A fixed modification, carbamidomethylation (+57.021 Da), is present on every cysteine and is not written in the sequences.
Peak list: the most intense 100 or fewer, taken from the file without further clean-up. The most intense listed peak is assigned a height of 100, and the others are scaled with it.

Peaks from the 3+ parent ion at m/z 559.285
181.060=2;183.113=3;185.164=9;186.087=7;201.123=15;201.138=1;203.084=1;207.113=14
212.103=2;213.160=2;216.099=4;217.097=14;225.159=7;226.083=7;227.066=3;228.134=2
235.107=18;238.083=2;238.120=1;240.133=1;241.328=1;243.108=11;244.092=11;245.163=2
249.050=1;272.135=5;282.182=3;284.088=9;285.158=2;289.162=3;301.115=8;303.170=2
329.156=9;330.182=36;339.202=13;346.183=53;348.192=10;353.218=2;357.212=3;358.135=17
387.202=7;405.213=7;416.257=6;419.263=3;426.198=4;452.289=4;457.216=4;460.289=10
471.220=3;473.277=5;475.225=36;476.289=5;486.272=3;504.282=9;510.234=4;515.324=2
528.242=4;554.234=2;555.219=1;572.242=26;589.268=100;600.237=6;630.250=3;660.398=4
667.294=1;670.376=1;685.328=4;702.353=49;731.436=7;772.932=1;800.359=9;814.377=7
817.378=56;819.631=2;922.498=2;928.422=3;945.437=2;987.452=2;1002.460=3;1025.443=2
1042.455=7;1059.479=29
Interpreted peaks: 589.268 -> y5, 817.378 -> y7, 346.183 -> y3, 702.353 -> y6, 330.182 -> b3-H2O, 475.225 -> y4, 1059.479 -> y10, 572.242 -> y5-NH3, 235.107 -> b2, 358.135 -> internal-GGQD, 201.123 -> internal-SL, 207.113 -> a2, 217.097 -> b2-H2O, 244.092 -> internal-QD, 243.108 -> internal-GGQ, 348.192 -> b3, 185.164 -> internal-LV-CO, 800.359 -> y7-NH3, 329.156 -> y3-NH3, 504.282 -> b5, 301.115 -> internal-GQD, 1042.455 -> y10-NH3, 186.087 -> internal-GQ, 272.135 -> y2-NH3, 476.289 -> a5, 457.216 -> y4-H2O, 685.328 -> y6-NH3, 216.099 -> internal-QD-CO, 183.113 -> internal-SL-H2O, 1002.460 -> y9, 486.272 -> b5-H2O, 357.212 -> internal-SLVG, 289.162 -> y2, 471.220 -> internal-QDLN, 285.158 -> internal-GIGG, 213.160 -> internal-LV, 228.134 -> internal-LN, 945.437 -> y8, 238.120 -> y4^2+
Best hit: FSLVGIGGQDLNEGNR
ID confidence: 99%
Competing matches: none close
Mods: none; Matched intensity: 79%; Cleavages seen: 12 of 15; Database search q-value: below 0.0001; Protein: Plastin-2 (LCP1, P13796); Protein's organism: Homo sapiens

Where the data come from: The material is from Homo sapiens. Recorded for this sample: strain: SupT1; material: whole-cell lysate; dataset: whole-cell proteome. Proteins were digested with trypsin. MS used: Q Exactive. Fragments with a clear isotope pattern were recalculated as singly charged ions.